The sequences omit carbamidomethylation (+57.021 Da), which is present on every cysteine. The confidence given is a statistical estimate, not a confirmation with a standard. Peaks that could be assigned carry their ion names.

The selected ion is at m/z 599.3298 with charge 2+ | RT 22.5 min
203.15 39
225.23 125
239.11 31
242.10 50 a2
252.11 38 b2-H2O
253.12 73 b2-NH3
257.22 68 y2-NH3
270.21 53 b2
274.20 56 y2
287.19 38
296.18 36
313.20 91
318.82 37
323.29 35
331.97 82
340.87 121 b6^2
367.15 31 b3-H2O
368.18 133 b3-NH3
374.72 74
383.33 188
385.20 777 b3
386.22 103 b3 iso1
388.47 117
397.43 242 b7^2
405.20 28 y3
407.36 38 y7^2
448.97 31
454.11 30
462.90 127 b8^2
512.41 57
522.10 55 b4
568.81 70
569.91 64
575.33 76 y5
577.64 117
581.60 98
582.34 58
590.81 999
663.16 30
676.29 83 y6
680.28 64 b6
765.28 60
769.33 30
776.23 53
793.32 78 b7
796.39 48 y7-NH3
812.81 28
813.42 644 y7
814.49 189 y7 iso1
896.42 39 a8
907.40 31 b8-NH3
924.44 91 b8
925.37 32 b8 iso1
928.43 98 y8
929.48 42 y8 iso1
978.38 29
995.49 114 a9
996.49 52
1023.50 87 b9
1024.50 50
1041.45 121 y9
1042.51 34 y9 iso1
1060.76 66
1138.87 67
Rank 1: RIDHTGIMVR (confidence 0.99)
PTMs: none
Molecular formula: C50H88N18O14S
Calculated monoisotopic mass: 1196.6448 Da
Precursor error: +0.2 ppm
Matched intensity: 57%
Backbone bonds with an ion: 9 of 9
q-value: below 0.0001
Protein: Uncharacterized protein YwbC (ywbC, P39586)
Residues: 4-13
Taxon: Bacillus subtilis

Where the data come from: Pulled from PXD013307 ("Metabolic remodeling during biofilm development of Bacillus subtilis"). Species sampled: Bacillus subtilis subsp. subtilis NCIB 3610 = ATCC 6051 = DSM 10. Protease used: trypsin. Fragmentation was carried out by HCD. MS2 resolution: low (0.5 m/z tolerance).